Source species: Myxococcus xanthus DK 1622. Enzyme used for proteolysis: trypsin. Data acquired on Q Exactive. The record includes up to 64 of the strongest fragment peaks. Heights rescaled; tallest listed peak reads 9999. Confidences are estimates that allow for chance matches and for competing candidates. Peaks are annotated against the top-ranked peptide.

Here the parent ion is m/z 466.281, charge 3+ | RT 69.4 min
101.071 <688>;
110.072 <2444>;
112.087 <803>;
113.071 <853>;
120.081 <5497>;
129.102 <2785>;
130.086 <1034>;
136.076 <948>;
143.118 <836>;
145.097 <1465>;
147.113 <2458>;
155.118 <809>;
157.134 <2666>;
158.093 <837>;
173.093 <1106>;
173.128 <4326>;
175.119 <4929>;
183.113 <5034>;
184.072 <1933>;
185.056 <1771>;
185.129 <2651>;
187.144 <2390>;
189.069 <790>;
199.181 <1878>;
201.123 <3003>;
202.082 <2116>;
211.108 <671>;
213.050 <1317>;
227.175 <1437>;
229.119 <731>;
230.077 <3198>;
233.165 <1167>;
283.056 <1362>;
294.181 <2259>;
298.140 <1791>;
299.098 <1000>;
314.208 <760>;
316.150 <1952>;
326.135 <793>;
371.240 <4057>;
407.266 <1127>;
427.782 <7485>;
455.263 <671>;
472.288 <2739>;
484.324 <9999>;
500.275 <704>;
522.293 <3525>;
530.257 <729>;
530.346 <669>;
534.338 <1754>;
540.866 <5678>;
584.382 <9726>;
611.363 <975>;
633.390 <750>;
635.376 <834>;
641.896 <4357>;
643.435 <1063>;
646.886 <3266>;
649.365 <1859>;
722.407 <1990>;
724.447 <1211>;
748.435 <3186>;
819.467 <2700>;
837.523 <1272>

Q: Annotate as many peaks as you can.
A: 175.119: y1; 472.288: y4; 371.240: y6++; 427.782: y7++; 484.324: y8++; 540.866: y9++; 584.382: y10++; 641.896: y11++; 230.077: b2; 158.093: y1-NH3; 455.263: y4-NH3; 611.363: y5-NH3; 724.447: y6-NH3; 837.523: y7-NH3; 213.050: b2-NH3; 299.098: b3-H2O; 202.082: a2; 173.128: internal SL-CO; 183.113: internal SL-H2O; 199.181: internal LL-CO; 201.123: internal SL; 227.175: internal LL; 298.140: internal DSL-H2O; 314.208: internal SLL; 316.150: internal DSL; 112.087: immonium R-NH3

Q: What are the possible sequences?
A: NDSLLLLRPLSR (99%)

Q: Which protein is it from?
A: Tetratricopeptide repeat protein (MXAN_2979, Q1D835), residues 228 to 239.

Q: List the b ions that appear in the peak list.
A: b2.

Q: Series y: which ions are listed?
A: y1, y4, y6, y7, y8, y9, y10 and y11.

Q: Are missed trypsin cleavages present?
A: None were missed.